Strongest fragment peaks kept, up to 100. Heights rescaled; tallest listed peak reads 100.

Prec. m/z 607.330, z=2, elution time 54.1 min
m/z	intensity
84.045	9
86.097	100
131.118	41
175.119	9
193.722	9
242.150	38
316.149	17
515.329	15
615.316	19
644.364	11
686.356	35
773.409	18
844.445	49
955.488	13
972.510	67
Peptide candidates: {"LQQAEEVQLR": 0.99}
Mods: none | Bond coverage: 6 of 9 | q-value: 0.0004 | Source protein: Uncharacterized protein (CHLRE_12g522000v5, A0A2K3D457) | Protein positions: 1162-1171 | Species: Chlamydomonas reinhardtii | Measured neutral mass: 1212.645 Da | Residues the ladder does not order: L1-Q2, V7-L9
Matched peaks: 175.119 = y1; 515.329 = y4; 644.364 = y5; 773.409 = y6; 844.445 = y7; 972.510 = y8; 242.150 = b2; 955.488 = y8-NH3; 84.045 = imm. E-H2O; 86.097 = imm. L/I

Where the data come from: Sample source (organism): Chlamydomonas reinhardtii. enzyme=trypsin. Acquired on Orbitrap Fusion.